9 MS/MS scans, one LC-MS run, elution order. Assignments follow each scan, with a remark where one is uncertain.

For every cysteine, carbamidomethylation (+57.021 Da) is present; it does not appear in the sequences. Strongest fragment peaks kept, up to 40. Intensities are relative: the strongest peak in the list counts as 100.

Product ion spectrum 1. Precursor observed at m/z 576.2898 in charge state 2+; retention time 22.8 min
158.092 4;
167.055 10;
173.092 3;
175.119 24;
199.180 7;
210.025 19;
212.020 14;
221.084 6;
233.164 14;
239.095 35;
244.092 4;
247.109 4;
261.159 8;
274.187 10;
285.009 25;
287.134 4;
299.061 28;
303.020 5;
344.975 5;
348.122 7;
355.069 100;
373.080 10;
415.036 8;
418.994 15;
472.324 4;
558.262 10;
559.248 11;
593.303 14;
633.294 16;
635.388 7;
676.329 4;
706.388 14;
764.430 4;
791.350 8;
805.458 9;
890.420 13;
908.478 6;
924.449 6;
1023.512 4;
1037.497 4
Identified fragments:
175.119 → y(1)
635.388 → y(5)
908.478 → y(8)
244.092 → b(3)
158.092 → y(1)-17
1023.512 → y(9)
764.430 → y(6)
472.324 → y(4)
Interpretation: GADGSEYIALR (strong)
Elemental formula: C49H78N14O18
Monoisotopic mass: 1150.5619 Da
Precursor error: +2.8 ppm

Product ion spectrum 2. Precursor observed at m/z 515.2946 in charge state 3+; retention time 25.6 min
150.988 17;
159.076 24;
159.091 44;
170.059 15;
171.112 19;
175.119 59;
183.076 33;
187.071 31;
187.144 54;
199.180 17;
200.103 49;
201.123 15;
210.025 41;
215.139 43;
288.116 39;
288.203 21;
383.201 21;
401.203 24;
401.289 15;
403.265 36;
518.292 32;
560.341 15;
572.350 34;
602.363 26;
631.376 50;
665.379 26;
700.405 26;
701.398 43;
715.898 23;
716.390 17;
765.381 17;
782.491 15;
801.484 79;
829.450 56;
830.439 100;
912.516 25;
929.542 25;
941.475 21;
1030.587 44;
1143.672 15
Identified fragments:
801.484 → y(8)
187.144 → a(2)
631.376 → y(6)
1030.587 → y(10)
215.139 → b(2)
288.116 → internal TGE
403.265 → y(4)
518.292 → y(5)
929.542 → y(9)
912.516 → y(9)-17
401.203 → b(4)
715.898 → y(14)^2
1143.672 → y(11)
Interpretation: ITGELTQGILDAGKK (very strong)
Elemental formula: C67H118N18O23
Monoisotopic mass: 1542.8617 Da
Precursor error: +0.2 ppm

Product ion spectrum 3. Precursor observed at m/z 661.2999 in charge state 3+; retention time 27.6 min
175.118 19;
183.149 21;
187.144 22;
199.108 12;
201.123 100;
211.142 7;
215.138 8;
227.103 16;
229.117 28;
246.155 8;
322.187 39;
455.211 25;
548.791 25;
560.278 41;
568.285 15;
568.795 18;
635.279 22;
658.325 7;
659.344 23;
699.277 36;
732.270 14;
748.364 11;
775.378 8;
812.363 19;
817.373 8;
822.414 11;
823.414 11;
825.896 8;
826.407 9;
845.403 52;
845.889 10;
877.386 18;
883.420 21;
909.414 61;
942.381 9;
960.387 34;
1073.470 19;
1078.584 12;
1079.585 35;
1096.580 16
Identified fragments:
201.123 → a(2)
909.414 → y(8)
699.277 → y(6)
960.387 → b(8)
229.117 → b(2)
455.211 → y(8)^2
635.279 → y(6)-64
812.363 → y(7)
1073.470 → b(9)
877.386 → y(15)^2
748.364 → y(7)-64
942.381 → b(8)-18
Interpretation: DLSLCHSM(+15.99)IPLGSCTM(+15.99)K (strong)
Elemental formula: C80H136N22O28S4
Monoisotopic mass: 1980.8777 Da
Precursor error: +0.1 ppm

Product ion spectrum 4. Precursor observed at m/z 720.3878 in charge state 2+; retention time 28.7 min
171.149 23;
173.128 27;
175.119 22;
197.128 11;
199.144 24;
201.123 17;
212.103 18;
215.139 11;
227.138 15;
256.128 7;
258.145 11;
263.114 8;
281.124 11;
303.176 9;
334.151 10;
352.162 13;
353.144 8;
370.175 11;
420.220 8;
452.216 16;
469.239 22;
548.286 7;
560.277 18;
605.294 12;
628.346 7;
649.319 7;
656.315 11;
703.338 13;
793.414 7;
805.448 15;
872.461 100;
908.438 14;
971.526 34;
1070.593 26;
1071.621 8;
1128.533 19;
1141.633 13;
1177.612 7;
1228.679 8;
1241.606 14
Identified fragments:
872.461 → y(7)
971.526 → y(8)
1070.593 → y(9)
199.144 → internal VV
171.149 → internal VV-28
175.119 → y(1)
469.239 → b(5)
212.103 → b(2)
452.216 → b(5)-17
352.162 → b(4)-18
1141.633 → y(10)
370.175 → b(4)
258.145 → internal SAV
281.124 → b(3)-18
197.128 → internal VP
303.176 → y(2)
353.144 → b(4)-17
1228.679 → y(11)
628.346 → y(5)
256.128 → internal PSA
Interpretation: NPSAVVPFPVEQR (very strong)
Elemental formula: C65H102N18O19
Monoisotopic mass: 1438.7569 Da
Precursor error: +2.9 ppm

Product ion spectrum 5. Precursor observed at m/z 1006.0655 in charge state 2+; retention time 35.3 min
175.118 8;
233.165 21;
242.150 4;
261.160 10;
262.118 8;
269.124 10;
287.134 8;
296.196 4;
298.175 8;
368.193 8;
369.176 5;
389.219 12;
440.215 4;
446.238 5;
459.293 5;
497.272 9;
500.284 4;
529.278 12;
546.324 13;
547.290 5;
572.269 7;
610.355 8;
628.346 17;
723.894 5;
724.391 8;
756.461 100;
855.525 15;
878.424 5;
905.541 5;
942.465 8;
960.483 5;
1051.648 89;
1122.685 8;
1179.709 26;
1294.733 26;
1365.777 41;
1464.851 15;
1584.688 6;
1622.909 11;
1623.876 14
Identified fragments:
756.461 → y(7)
1051.648 → y(10)
1365.777 → y(14)
1179.709 → y(12)
1294.733 → y(13)
233.165 → a(2)
628.346 → b(6)-18
1464.851 → y(15)
855.525 → y(8)
1623.876 → b(17)
546.324 → y(5)
529.278 → b(5)-18
389.219 → b(3)
1622.909 → y(17)
261.160 → b(2)
269.124 → internal QGT-18
497.272 → internal PISAQ
298.175 → internal PIS
942.465 → b(10)-18
287.134 → internal QGT
610.355 → internal PISAQL
1122.685 → y(11)
446.238 → b(4)
547.290 → b(5)
459.293 → y(4)
960.483 → b(10)
296.196 → internal PVV
242.150 → internal IQ
Interpretation: FIQGTVADGAPVVPISAQLK (very strong)
Elemental formula: C92H151N23O27
Monoisotopic mass: 2010.1150 Da
Precursor error: +0.7 ppm

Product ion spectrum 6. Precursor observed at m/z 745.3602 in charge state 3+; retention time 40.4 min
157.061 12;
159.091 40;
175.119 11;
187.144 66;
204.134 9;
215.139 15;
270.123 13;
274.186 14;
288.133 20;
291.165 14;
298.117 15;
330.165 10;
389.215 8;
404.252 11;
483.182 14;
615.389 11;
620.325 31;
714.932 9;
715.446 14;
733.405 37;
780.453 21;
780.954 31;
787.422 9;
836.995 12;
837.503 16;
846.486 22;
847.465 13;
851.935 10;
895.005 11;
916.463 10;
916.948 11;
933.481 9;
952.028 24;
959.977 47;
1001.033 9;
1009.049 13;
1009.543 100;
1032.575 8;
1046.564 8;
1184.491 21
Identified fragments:
959.977 → y(16)^2
159.091 → immonium W
733.405 → y(7)
620.325 → y(6)
846.486 → y(8)
1184.491 → b(9)-18
288.133 → a(2)
298.117 → b(2)-18
291.165 → y(3)
404.252 → y(4)
330.165 → internal LSE
851.935 → y(14)^2
916.463 → y(15)^2
787.422 → y(13)^2
204.134 → y(2)
1032.575 → y(9)
Interpretation: EWSEEQRQEWLLSELSGK (very strong)
Elemental formula: C98H148N26O34
Monoisotopic mass: 2233.0651 Da
Precursor error: -2.8 ppm

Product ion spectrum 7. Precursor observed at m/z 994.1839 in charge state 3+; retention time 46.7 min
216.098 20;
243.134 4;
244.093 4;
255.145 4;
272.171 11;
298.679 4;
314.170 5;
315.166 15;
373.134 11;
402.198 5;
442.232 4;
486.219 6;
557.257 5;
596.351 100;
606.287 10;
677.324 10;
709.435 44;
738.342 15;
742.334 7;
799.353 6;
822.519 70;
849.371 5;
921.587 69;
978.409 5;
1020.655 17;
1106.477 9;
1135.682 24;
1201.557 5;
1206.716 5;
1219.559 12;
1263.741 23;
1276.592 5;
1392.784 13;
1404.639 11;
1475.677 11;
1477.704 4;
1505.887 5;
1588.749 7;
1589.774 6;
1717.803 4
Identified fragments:
596.351 → y(6)
822.519 → y(8)
921.587 → y(9)
709.435 → y(7)
1135.682 → y(11)
216.098 → b(2)
1020.655 → y(10)
315.166 → b(3)
373.134 → internal EDQ
272.171 → y(2)
486.219 → internal EDQL
314.170 → internal ALE
442.232 → internal QALE
298.679 → y(6)^2
244.093 → internal DQ
255.145 → y(2)-17
243.134 → internal LE
Interpretation: SQVAGFAGEDQLGQALEGSDVVIIPAGVPR (strong)
Elemental formula: C130H210N36O44
Monoisotopic mass: 2979.5302 Da
Precursor error: -0.1 ppm

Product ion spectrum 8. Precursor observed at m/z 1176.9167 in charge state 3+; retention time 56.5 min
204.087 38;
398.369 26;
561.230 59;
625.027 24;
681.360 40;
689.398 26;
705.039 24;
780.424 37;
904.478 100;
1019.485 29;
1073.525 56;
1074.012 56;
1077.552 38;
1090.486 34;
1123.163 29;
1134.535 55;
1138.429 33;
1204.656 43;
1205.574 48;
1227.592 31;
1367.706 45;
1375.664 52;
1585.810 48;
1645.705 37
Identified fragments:
904.478 → y(8)
561.230 → internal PGGSFD
1073.525 → y(21)^2
1134.535 → y(10)
1375.664 → y(13)
1585.810 → y(15)
1205.574 → y(11)
681.360 → b(8)
Interpretation: VAGGPLGEITDPLYPGGSFDPLGLADDPEAFAELK (weak)

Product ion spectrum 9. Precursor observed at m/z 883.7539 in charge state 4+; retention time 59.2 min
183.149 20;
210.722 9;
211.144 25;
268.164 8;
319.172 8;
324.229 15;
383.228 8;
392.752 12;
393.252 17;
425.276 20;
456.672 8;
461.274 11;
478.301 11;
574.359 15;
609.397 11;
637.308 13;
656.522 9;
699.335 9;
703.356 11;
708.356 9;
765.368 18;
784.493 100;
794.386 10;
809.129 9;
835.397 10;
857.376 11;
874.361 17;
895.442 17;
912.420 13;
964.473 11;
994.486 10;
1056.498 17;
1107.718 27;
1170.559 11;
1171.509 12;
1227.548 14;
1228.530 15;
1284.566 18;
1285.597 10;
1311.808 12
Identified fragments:
784.493 → y(7)
1107.718 → y(10)
425.276 → internal PTIL
574.359 → y(5)
324.229 → internal PLL
392.752 → y(7)^2
1311.808 → y(12)
461.274 → y(4)
478.301 → b(5)-18
609.397 → b(6)
268.164 → internal GPL
383.228 → b(4)
Interpretation: IAPTILLDVPEDSLIMKEEIFGPLLPILTVNK (weak)

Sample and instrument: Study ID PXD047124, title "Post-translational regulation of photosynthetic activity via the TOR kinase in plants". The sample was prepared from Nicotiana benthamiana. Recorded for this sample: material: leaf; treatment: biotin labelling; time: 2 h; extract: streptavidin enrichment of biotinylated proteins. The proteins were cleaved with trypsin. Spectra were acquired by HCD fragmentation; the instrument was Q Exactive.